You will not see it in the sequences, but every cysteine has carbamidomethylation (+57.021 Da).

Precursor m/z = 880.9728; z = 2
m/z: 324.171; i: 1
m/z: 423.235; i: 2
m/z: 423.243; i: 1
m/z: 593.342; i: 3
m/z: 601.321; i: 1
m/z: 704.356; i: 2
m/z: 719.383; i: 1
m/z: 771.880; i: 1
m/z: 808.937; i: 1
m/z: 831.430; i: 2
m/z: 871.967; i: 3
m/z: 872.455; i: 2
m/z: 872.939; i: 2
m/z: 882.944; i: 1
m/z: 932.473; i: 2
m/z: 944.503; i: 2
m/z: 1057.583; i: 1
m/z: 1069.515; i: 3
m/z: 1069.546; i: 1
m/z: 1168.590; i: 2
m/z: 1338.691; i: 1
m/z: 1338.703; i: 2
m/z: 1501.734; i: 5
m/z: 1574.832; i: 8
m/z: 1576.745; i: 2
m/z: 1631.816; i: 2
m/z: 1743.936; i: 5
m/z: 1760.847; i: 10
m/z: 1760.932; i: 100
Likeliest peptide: VSHVGIVHDIGSNGEIK
Probability correct: 0.99
Also possible: none found
Monoisotopic mass: 1759.9217 Da
Cleavages seen: 11 of 16
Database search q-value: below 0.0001
Precursor neutral mass: 1759.931 Da
Order not fixed by the main ion series: G5-I6, G11-S12, N13-E15, I16-K17
Labelled peaks: 324.171: b3, 423.235: b4, 593.342: b6, 601.321: b12^2, 704.356: y7, 719.383: y14^2, 831.430: y16^2, 871.967: p-H2O^2, 872.455: p-NH3^2, 932.473: y9, 944.503: b9, 1057.583: b10, 1069.515: y10, 1168.590: y11, 1338.703: y13, 1501.734: b15, 1574.832: y15, 1760.932: p

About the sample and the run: Material from Chryseobacterium nematophagum was analysed. The study asks how Rhs toxin complexes (RtnA, RtnB, RtnC) of Chryseobacterium nematophagum are secreted and whether secretion depends on the type IX secretion system. Culture supernatant proteins (secretomes) from wild type and a T9SS mutant were compared by label-free proteomics, three replicates each. Sample conditions: material: culture supernatant (secreted proteins); genotype: wild type; time: overnight culture; extract: TCA precipitation. The protein sample was treated with trypsin for digestion. Analysis was carried out on timsTOF HT.